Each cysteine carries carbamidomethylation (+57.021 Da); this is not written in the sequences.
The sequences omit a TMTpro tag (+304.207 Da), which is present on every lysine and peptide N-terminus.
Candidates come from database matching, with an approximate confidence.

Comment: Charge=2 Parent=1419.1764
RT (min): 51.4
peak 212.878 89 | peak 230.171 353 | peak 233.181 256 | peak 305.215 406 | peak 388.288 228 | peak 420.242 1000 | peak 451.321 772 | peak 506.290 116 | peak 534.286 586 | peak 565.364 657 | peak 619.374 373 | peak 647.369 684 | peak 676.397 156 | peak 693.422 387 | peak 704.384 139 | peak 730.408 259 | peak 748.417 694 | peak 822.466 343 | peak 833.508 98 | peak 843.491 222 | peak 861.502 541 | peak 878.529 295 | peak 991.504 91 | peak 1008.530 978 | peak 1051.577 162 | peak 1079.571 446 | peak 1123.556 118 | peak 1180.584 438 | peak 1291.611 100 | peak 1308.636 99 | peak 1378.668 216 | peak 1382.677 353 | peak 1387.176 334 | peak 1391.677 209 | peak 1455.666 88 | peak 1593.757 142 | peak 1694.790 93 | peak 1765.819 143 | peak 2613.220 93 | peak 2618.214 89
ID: DNLTLW(diox)TSDM(ox)QGDGEEQNK [90%]
Modifications: dioxidation on W6 and oxidation on M10
Elemental formula: C105[13C]14H187N27[15N]4O46S
Calculated monoisotopic mass: 2836.3318 Da
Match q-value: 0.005
Protein match: 14-3-3 protein epsilon (YWHAE, P62258)
Position in protein: 226-244
Protein's organism: Homo sapiens
Precursor neutral mass: 2836.338 Da
Ions assigned: intact tag = 305.215 | b1 = 420.242 | y1 = 451.321 | a2 = 506.290 | b2 = 534.286 | y2 = 565.364 | a3 = 619.374 | b3 = 647.369 | y3-NH3 = 676.397 | y3 = 693.422 | b4-H2O = 730.408 | b4 = 748.417 | y4 = 822.466 | a5 = 833.508 | b5-H2O = 843.491 | b5 = 861.502 | y6-NH3 = 991.504 | y6 = 1008.530 | a6 = 1051.577 | b6 = 1079.571 | y7 = 1123.556 | y8 = 1180.584 | y9-NH3 = 1291.611 | y9 = 1308.636 | b9 = 1382.677 | p-CH4SO²⁺ = 1387.176 | y10-CH4SO = 1391.677 | y10 = 1455.666 | y13-CH4SO = 1694.790 | b13-CH4SO = 1765.819

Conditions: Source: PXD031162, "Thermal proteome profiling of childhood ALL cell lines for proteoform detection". Sample organism: Homo sapiens. Recorded for this sample: material: cells; health: childhood B cell precursor acute lymphoblastic leukemia; extract: soluble protein after heat treatment; fraction: 55. Proteins were subjected to digestion with trypsin. Fragmentation was carried out by HCD, with Q Exactive HF as the instrument.